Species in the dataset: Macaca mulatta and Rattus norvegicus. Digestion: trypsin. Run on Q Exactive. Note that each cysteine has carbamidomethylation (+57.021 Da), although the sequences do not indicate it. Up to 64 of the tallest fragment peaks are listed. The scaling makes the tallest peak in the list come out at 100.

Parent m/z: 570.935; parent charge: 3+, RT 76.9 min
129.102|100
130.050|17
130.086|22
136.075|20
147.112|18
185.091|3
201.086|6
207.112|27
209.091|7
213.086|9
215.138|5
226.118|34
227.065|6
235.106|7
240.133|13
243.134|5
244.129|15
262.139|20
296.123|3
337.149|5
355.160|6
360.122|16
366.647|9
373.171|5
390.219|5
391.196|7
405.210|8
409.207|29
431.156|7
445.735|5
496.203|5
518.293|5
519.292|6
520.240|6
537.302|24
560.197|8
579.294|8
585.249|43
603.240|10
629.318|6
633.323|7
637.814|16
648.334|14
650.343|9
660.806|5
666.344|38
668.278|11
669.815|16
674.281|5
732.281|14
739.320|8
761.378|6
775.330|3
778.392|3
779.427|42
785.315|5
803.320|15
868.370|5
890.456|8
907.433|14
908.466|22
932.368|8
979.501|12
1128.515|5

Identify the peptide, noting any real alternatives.
[Acetyl]-SDKPDM[Oxidation]AEIEKFDK (99%)

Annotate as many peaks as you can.
129.102 → y1-H2O
130.050 → b1
130.086 → y1-NH3
147.112 → y1
185.091 → internal PD-CO
201.086 → internal AE
213.086 → internal PD
215.138 → internal EI-CO
227.065 → b2-H2O
243.134 → internal EI
244.129 → y2-H2O
262.139 → y2
355.160 → b3-H2O
360.122 → internal PDM[Oxidation]
366.647 → b6++
373.171 → b3
390.219 → y6++
391.196 → y3-H2O
405.210 → internal EKF
409.207 → y3
431.156 → internal PDM[Oxidation]A
445.735 → y7-H2O++
518.293 → internal IEKF
519.292 → y4-H2O
520.240 → internal EKFD
537.302 → y4
560.197 → internal PDM[Oxidation]AE
585.249 → b5
637.814 → y11-CH4SO++
648.334 → y5-H2O
660.806 → y11-H2O++
666.344 → y5
669.815 → y11++
732.281 → b6
739.320 → b7-CH4SO
775.330 → a7
779.427 → y6
785.315 → b7-H2O
803.320 → b7
868.370 → b8-CH4SO
890.456 → y7-H2O
908.466 → y7
932.368 → b8
979.501 → y8

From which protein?
Thymosin beta-4 (Tmsb4x, P62329, Rattus norvegicus), residues 2 to 15; it is shared, with other genes numbering 1.

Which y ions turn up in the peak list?
y1, y2, y3, y4, y5, y6, y7, y8 and y11.

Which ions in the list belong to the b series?
b1, b3, b5, b6, b7 and b8.

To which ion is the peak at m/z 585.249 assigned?
That's b5 at m/z 585.249, in other words the first 5 residues (SDKPD), charge 1+.